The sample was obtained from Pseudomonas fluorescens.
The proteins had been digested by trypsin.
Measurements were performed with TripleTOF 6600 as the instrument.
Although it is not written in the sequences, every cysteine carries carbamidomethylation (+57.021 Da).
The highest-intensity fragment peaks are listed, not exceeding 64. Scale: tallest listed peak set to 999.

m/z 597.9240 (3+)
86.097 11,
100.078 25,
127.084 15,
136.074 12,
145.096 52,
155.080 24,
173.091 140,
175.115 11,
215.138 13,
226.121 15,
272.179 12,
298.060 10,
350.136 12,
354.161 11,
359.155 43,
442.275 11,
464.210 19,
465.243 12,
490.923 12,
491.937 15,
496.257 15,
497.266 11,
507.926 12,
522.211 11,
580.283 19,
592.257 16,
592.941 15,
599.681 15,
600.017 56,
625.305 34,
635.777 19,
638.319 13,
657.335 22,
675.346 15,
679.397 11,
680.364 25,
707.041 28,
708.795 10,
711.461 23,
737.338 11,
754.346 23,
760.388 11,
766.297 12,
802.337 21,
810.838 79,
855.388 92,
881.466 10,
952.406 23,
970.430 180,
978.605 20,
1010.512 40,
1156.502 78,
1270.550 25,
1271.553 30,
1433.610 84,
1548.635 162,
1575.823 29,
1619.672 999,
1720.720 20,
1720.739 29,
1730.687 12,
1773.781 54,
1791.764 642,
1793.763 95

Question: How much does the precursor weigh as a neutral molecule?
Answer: 1790.750 Da, obtained as 3 × (m/z − 1.00728).

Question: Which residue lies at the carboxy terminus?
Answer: R, arginine.

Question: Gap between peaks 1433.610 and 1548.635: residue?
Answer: Taking the difference yields 115.025, in agreement with aspartate (D), residue mass 115.027.

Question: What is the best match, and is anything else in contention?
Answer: ATADYNWDTEEHSPR
Probability correct: 99%

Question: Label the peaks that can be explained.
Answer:
Y immonium: 136.074
a2: 145.096
b2-H2O: 155.080
b2: 173.091
b3-H2O: 226.121
int(ADY): 350.136
b4: 359.155
y4: 496.257
y5: 625.305
y10++: 635.777
y11-NH3++: 708.795
y6: 754.346
y7: 855.388
y8-H2O: 952.406
y8: 970.430
y9: 1156.502
y10: 1270.550
y10 isotope: 1271.553
y11: 1433.610
y12: 1548.635
y13: 1619.672
y14: 1720.720
p: 1791.764

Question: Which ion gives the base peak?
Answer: You are looking at y13 at m/z 1619.672, which corresponds to the last 13 residues (ADYNWDTEEHSPR), charge 1+.

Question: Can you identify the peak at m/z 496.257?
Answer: That peak, m/z 496.257, is y4: the last 4 residues (HSPR), charge 1+.

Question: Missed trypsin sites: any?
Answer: No missed cleavages.